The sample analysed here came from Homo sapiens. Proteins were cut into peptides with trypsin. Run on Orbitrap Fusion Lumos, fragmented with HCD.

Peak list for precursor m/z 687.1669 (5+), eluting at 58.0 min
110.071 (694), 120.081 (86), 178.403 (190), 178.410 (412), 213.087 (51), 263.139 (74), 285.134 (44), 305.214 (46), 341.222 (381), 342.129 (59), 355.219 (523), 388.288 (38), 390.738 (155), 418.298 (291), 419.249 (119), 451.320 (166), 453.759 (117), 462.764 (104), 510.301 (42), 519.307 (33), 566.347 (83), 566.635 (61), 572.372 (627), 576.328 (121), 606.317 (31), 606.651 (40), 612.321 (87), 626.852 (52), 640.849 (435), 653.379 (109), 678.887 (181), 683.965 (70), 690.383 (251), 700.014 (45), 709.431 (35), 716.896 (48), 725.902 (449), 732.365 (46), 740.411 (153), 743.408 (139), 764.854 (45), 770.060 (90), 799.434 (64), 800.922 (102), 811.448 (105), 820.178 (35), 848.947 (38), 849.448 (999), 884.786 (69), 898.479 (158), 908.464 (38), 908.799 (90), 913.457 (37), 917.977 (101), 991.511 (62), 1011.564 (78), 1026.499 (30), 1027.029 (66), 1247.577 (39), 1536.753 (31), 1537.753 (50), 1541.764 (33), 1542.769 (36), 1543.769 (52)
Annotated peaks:
451.320: y1 +K(tmtpro)
566.347: y2 +D
653.379: y3 +S
740.411: y4 +S
811.448: y5 +A
898.479: y6 +S
1011.564: y7 +I
743.408: y11++
800.922: y12++ +D
849.448: y13++ +P
917.977: y14++ +H
612.321: y14+++
991.511: y15++ +F
1027.029: y16++ +A
884.786: y22+++
908.464: y23+++ +A
418.298: b1 +(tmtpro)-L
572.372: b3 +PG
709.431: b4 +H
355.219: b4++
390.738: b5++ +A
419.249: b6++ +G
462.764: b7++ +S
519.307: b8++ +I
576.328: b9++ +N
640.849: b10++ +E
690.383: b11++ +V
725.902: b12++ +A
799.434: b13++ +F
700.014: b17+++
732.365: b18+++ +P
770.060: b19+++ +I
453.759: b7-H2O++
510.301: b8-H2O++
716.896: b12-H2O++
213.087: internal PD
285.134: internal FH
110.071: H immonium
120.081: F immonium
305.214: whole tag
908.799: y23+++ M+1
Sequences that fit:
* (tmtpro)-LPGHAGSINEVAFHPDEPIIISASSDK(tmtpro) plus a sodium ion in place of a proton (+21.982 Da), site not determined | probable, 90%
Taxon: Homo sapiens; Observed mass: 3430.798 Da